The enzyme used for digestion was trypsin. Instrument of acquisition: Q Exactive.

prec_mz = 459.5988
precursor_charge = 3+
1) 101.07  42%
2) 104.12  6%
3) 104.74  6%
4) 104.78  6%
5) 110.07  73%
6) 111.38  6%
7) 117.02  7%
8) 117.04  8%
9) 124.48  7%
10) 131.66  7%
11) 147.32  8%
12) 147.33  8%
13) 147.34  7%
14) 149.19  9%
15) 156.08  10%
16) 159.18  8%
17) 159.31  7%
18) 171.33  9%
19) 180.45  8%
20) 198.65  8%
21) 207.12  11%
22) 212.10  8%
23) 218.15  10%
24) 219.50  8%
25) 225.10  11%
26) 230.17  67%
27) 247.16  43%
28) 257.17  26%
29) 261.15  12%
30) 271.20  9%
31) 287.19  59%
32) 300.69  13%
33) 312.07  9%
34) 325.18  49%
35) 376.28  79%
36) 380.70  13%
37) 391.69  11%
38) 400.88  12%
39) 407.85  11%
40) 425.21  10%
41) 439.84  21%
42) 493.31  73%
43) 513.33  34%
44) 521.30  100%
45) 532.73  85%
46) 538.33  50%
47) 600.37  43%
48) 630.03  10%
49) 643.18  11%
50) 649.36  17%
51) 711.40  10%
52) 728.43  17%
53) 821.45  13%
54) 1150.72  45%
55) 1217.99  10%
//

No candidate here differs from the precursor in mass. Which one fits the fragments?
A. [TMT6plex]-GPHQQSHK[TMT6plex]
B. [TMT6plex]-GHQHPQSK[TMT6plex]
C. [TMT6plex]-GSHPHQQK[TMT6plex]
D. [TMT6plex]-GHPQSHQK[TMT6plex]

Candidate A.

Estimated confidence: 0.99
Labelled peaks: 376.28 (y1), 513.33 (y2), 257.17 (y2++), 600.37 (y3), 300.69 (y3++), 728.43 (y4), 287.19 (b1), 521.30 (b3), 261.15 (b3++), 649.36 (b4), 325.18 (b4++), 711.40 (y4-NH3), 380.70 (b5-NH3++), 493.31 (a3), 225.10 (internal-SH), 101.07 (imm. Q), 110.07 (imm. H), 230.17 (cleaved tag)